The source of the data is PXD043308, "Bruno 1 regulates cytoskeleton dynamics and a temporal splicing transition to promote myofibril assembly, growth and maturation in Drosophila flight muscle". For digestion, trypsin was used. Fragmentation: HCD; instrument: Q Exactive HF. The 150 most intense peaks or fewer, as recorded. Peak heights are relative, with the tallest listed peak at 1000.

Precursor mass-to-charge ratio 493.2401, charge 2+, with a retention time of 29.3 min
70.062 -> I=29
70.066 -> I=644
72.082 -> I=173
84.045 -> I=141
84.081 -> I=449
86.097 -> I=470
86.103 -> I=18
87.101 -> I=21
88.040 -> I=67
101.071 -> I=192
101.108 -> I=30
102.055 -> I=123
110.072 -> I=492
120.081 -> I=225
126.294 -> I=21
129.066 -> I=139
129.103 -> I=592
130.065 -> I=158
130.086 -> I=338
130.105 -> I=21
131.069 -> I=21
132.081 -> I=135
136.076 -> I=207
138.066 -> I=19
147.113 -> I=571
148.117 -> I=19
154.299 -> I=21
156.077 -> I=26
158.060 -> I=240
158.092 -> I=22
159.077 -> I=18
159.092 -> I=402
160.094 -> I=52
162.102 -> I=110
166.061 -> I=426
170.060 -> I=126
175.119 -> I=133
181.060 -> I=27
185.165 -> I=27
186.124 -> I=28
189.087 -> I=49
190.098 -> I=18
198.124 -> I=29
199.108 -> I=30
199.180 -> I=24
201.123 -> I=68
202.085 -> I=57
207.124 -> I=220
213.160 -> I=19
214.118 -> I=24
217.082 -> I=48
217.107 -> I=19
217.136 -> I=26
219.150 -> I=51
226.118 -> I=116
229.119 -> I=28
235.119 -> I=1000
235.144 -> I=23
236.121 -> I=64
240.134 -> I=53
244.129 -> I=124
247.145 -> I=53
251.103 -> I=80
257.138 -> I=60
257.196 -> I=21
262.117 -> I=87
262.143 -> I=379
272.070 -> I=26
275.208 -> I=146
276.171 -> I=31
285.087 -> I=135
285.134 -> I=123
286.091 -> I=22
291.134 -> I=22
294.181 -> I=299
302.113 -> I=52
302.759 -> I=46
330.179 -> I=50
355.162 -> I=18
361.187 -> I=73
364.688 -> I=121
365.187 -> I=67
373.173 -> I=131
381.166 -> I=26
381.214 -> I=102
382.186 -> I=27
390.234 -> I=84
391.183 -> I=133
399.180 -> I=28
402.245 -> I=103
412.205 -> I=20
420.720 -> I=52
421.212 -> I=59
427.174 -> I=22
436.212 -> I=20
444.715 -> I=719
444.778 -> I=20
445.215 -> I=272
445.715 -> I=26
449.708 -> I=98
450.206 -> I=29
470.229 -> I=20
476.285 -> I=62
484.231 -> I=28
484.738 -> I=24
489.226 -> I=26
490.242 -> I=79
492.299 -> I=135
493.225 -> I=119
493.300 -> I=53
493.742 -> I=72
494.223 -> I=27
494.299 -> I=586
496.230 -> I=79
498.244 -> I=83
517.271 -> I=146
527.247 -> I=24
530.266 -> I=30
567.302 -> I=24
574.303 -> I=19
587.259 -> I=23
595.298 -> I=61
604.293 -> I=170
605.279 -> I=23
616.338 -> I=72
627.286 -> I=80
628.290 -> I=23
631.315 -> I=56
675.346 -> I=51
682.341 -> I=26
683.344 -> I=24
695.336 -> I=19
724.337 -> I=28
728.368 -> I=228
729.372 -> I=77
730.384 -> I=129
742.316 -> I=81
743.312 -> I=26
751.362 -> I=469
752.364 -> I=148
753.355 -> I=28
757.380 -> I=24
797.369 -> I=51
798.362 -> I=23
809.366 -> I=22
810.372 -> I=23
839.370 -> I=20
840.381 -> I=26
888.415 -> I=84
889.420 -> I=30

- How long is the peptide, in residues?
  The peptide has 8 residues.

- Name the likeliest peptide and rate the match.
  PHFNVEDK (confidence 99%)

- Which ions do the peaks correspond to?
  147.113: y1+
262.143: y2+
391.183: y3+
604.293: y5+
751.362: y6+
888.415: y7+
444.715: y7++
235.119: b2+
382.186: b3+
496.230: b4+
595.298: b5+
724.337: b6+
839.370: b7+
129.103: y1-H2O+
130.086: y1-NH3+
244.129: y2-H2O+
373.173: y3-H2O+
217.107: b2-H2O+
207.124: a2+
567.302: a5+
484.231: parent-H2O++
186.124: int NV-CO
201.123: int VE-CO
214.118: int NV
229.119: int VE
257.138: int HF-CO
262.117: int FN
285.134: int HF
361.187: int FNV
399.180: int HFN
498.244: int HFNV
70.066: immonium P
72.082: immonium V
84.045: immonium E-H2O
84.081: immonium K-NH3
88.040: immonium D
101.108: immonium K
102.055: immonium E
110.072: immonium H
120.081: immonium F
130.105: y1-H2O+ M+1
148.117: y1+ M+1
236.121: b2+ M+1
445.215: y7++ M+1
445.715: y7++ M+2
752.364: y6+ M+1
889.420: y7+ M+1

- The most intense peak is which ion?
  You are looking at b2+ at m/z 235.119, which corresponds to the first 2 residues (PH), charge 1+.

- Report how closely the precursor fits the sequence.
  Calculation gives m/z 493.2405, hence an error of -0.9 ppm.